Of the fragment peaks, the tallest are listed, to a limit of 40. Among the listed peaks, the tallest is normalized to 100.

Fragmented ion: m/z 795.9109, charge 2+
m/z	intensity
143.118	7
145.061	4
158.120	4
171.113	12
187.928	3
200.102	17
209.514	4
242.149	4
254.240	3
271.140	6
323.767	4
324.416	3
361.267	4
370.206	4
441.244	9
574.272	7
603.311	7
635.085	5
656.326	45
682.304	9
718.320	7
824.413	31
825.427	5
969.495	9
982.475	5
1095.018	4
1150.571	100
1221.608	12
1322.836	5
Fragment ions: y6 (656.33), y8 (824.41), y10 (982.48), y12 (1150.57), y13 (1221.61), b2 (171.11), b3 (242.15), b4 (370.21), b5 (441.24), a2 (143.12), internal AQ (200.10), internal AQA (271.14)
Leading candidate: AVAQAPASAPAPGPEEK, 0.90
Modified residues: none | Calculated monoisotopic mass: 1589.8049 Da | Share of listed intensity explained: 74% | Species: Caenorhabditis elegans

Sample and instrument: Sample origin: Caenorhabditis elegans. Sample conditions: material: whole worm lysate, RNA bait pulldown; time: gravid adult; medium: NGM plates with E. coli HB101. enzyme=trypsin. The data come from Q Exactive. Fragments with a clear isotope pattern were recalculated as singly charged ions.